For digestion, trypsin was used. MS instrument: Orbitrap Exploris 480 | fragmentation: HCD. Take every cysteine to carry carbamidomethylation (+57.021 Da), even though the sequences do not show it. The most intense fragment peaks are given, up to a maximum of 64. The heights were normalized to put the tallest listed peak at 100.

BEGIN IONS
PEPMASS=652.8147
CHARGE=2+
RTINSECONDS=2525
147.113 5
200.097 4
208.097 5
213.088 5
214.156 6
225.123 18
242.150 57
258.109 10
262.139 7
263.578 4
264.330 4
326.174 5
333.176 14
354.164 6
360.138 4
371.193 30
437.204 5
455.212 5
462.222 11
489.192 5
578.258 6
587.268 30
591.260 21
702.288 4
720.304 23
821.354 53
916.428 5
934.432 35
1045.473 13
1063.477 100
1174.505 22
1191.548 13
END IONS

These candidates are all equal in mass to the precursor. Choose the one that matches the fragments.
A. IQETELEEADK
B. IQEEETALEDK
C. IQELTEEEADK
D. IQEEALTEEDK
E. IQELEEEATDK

Final answer: C, IQELTEEEADK. Match counts for b and y ions: 10 for A, 7 for B, 12 for C, 7 for D and 8 for E.

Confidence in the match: high
Labelled peaks:
147.113: y1
262.139: y2
333.176: y3
462.222: y4
591.260: y5
720.304: y6
821.354: y7
934.432: y8
1063.477: y9
1191.548: y10
242.150: b2
371.193: b3
702.288: y6-H2O
916.428: y8-H2O
1045.473: y9-H2O
1174.505: y10-NH3
587.268: y10-H2O++
225.123: b2-NH3
354.164: b3-NH3
214.156: a2
258.109: int. QE
360.138: int. TEE